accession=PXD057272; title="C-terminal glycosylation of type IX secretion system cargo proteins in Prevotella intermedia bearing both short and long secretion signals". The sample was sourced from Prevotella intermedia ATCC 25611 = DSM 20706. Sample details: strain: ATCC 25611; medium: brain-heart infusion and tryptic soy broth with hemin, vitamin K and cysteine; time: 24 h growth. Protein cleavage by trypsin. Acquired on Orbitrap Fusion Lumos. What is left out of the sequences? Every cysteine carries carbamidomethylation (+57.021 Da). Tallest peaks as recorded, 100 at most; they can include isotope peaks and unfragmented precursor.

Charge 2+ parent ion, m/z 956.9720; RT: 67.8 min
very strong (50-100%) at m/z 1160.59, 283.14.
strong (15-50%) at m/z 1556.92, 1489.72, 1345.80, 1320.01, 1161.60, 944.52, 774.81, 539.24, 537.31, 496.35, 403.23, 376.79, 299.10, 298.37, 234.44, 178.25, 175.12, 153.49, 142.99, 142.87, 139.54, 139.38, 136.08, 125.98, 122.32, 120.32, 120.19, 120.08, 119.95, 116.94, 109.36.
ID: YFLDDVSEWILELDR
Reliability: very likely
Modifications: none | Calculated mass: 1911.9254 Da | Precursor mass error: +2.1 ppm | Cleavages seen: 6 of 14 | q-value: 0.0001
Ion assignments: 283.14: a2 | 1160.59: y9 | 1489.72: y12 | 120.08: imm(F) | 944.52: y7 | 175.12: y1 | 136.08: imm(Y) | 1161.60: y9 iso1 | 539.24: b4 | 403.23: y3